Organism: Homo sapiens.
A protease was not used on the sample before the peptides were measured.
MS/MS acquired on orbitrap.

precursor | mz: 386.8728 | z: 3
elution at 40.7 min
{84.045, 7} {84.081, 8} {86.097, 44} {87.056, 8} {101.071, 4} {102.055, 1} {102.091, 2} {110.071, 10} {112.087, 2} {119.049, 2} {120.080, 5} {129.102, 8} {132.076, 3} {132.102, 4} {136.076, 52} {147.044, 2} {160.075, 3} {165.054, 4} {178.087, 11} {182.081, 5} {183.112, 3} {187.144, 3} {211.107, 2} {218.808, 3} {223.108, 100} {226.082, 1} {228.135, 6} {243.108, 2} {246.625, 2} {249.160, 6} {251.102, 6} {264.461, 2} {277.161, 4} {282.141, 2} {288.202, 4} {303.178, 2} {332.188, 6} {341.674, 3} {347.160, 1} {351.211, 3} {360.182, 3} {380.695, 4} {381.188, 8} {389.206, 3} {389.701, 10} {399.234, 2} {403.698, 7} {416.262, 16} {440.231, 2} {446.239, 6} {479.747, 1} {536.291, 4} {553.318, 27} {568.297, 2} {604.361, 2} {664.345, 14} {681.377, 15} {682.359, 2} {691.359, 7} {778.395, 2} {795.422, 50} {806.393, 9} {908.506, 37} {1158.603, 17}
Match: SYLNQHQRI
Confidence: near certain
Modified residues: none; Calculated mass: 1157.5942 Da; Matched intensity: 76%; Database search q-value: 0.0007; Protein's organism: Homo sapiens; Neutral mass: 1157.597 Da; Order not shown by the fragments: none
Peak identities:
132.102 y1
288.202 y2
416.262 y3
553.318 y4
277.161 y4²⁺
681.377 y5
795.422 y6
908.506 y7
536.291 y8²⁺
251.102 b2
399.234 y3-NH3
664.345 y5-NH3
778.395 y6-NH3
389.701 y6-NH3²⁺
446.239 y7-NH3²⁺
223.108 a2
1158.603 prec
228.135 int. LN
243.108 int. NQ
84.045 immonium Q-NH3
86.097 immonium L/I
87.056 immonium N
101.071 immonium Q
110.071 immonium H
112.087 immonium R-NH3
136.076 immonium Y